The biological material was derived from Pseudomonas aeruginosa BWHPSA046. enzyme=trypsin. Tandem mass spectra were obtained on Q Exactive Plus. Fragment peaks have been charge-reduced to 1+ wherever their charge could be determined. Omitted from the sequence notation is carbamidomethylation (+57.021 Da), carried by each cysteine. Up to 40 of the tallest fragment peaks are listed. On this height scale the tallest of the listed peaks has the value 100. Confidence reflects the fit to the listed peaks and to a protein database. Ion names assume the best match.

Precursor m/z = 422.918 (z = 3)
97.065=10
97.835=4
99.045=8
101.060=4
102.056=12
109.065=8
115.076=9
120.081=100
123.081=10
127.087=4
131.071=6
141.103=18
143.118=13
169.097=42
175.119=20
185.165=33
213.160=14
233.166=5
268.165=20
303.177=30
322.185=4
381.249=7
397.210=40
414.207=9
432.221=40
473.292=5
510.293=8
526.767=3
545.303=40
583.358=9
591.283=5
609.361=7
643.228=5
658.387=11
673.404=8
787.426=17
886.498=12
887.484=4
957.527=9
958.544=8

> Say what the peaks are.
175.119 = y1 +R, 303.177 = y2 +Q, 432.221 = y3 +E, 545.303 = y4 +L, 658.387 = y5 +I, 787.426 = y6 +E, 886.498 = y7 +V, 957.527 = y8 +A, 213.160 = b2 +VL, 381.249 = b4 +PA, 609.361 = b6 +VE, 414.207 = y3-H2O, 185.165 = a2, 141.103 = int. PA-CO, 169.097 = int. PA, 268.165 = int. PAV, 397.210 = int. PAVE, 510.293 = int. PAVEI, 102.056 = immonium E

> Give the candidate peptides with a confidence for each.
1. VLPAVEILEQR (99%)

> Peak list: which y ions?
y1, y2, y3, y4, y5, y6, y7 and y8.

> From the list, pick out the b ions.
b2, b4 and b6.

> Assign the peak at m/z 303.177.
Assignment for m/z 303.177: y2, i.e. the last 2 residues (QR), charge 1+.

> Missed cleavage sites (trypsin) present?
There are none.